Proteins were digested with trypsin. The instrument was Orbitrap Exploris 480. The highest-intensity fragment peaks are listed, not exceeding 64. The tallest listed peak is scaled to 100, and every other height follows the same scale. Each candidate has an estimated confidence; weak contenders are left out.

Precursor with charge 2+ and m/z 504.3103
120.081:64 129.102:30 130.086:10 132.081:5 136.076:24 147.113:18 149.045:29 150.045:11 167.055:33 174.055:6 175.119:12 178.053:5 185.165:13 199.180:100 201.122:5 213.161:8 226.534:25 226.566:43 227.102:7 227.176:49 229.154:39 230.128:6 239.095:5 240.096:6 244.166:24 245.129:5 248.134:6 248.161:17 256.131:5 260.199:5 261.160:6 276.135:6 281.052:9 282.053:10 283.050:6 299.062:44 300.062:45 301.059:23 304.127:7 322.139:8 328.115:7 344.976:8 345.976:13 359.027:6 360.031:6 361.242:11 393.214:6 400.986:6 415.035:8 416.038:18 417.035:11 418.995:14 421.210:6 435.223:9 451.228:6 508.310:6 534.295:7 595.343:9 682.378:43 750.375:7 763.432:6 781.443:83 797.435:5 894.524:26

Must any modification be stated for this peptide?
None.

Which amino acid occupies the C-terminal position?
It is lysine (K).

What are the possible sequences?
  ILVSSFITK	0.99

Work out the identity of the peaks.
mz,ion
147.113,y1
248.161,y2
361.242,y3
508.310,y4
595.343,y5
682.378,y6
781.443,y7
894.524,y8
227.176,b2
129.102,y1-H2O
130.086,y1-NH3
763.432,y7-H2O
199.180,a2
185.165,internal-LV-CO
213.161,internal-LV
261.160,internal-FI
304.127,internal-SSF-H2O
322.139,internal-SSF
421.210,internal-VSSF
435.223,internal-SSFI
120.081,Imm-F